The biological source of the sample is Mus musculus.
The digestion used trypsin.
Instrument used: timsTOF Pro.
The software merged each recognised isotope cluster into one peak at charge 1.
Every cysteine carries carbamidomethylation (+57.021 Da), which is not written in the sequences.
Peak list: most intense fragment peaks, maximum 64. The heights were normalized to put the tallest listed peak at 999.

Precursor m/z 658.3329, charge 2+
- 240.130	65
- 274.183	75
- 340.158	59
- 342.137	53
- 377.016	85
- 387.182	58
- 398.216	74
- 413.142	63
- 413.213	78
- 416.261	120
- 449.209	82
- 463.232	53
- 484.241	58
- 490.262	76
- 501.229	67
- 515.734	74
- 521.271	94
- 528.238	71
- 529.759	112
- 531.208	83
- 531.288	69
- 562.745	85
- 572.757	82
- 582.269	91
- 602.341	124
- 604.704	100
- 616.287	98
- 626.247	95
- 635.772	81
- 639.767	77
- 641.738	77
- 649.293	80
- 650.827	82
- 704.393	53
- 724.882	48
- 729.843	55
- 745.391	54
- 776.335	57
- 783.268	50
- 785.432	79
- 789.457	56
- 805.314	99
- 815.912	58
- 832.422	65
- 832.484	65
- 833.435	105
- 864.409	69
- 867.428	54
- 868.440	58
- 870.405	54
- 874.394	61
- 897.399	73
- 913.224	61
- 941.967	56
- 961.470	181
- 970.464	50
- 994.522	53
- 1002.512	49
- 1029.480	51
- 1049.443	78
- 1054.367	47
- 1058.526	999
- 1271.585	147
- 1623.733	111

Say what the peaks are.
240.13: b2-H2O+
274.18: y2+
416.26: y4+
484.24: b4+
529.76: y9++
602.34: y5+
832.42: y7+
961.47: y8+
1058.53: y9+

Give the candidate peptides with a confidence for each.
#1 EKPEETWAAVR (confidence 99%)

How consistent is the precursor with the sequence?
The theoretical m/z is 658.3357, which gives an error of -4.2 ppm.

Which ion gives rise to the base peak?
mz=1058.526; ion=y9+; description=the last 9 residues (PEETWAAVR), charge 1+

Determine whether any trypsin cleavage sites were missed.
None were missed.

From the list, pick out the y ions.
y2, y4, y5, y7, y8 and y9.